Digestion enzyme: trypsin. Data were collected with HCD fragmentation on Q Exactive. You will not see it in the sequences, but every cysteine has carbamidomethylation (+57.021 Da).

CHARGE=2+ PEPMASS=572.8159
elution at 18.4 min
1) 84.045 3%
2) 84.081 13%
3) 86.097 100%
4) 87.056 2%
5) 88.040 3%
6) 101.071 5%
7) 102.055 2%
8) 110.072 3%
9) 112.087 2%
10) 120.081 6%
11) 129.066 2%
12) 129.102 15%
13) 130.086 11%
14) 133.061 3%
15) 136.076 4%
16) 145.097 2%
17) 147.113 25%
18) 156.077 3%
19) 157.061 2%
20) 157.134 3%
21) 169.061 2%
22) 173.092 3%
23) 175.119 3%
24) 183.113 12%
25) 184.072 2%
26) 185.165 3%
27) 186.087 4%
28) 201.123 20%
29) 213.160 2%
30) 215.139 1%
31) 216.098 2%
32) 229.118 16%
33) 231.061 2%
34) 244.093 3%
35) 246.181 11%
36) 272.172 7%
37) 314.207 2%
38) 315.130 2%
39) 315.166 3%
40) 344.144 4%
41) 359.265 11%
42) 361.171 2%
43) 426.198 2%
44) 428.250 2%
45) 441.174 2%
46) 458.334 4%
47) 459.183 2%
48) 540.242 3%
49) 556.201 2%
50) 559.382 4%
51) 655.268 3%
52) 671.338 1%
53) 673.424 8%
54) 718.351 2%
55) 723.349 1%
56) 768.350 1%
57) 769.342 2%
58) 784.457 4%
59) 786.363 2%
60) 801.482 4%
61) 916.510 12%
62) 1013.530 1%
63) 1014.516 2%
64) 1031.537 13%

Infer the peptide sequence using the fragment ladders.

The 2+ precursor ion, m/z 572.8159, has neutral mass 1143.617 Da.

y ions, from the C-terminus, starting at water plus a proton (19.018):
y1 147.113: +128.095 = K
y2 246.181: +99.068 = V
y3 359.265: +113.084 = L/I
y4 458.334: +99.069 = V
y5 559.382: +101.048 = T
y6 673.424: +114.042 = N
y7 801.482: +128.058 = Q
y8 916.510: +115.028 = D
y9 1031.537: +115.027 = D
Mass difference, last y ion to MH+: 113.09 = L/I

b series, read from the N-terminus, beginning at a proton (1.007):
b2 229.118: +228.111 = a gap that fits D + L/I, or E + V, or M + P (order open)
b3 344.144: +115.026 = D
b(n) 786.363: +442.219 = an open gap
What is left from the last b ion to MH+ less water: 340.25 = an open gap

Sequence matched: LDDQNTVLVK (theoretical mass 1143.614 Da). These steps cannot tell L from I.

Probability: 99%
Matched peaks:
ion	m/z
imm Q-NH3	84.045
imm K-NH3	84.081
imm L/I	86.097
imm N	87.056
imm D	88.040
imm Q	101.071
y1-H2O	129.102
y1-NH3	130.086
y1	147.113
internal-VL-CO	185.165
a2	201.123
internal-VL	213.160
internal-NT	216.098
b2	229.118
internal-DD	231.061
internal-DQ	244.093
y2	246.181
internal-TVL	314.207
internal-NTV	315.166
b3	344.144
y3	359.265
internal-NTVL	428.250
y4	458.334
internal-DQNT	459.183
y5	559.382
y6	673.424
b7-H2O	768.350
b7-NH3	769.342
y7-NH3	784.457
b7	786.363
y7	801.482
y8	916.510
y9-H2O	1013.530
y9-NH3	1014.516
y9	1031.537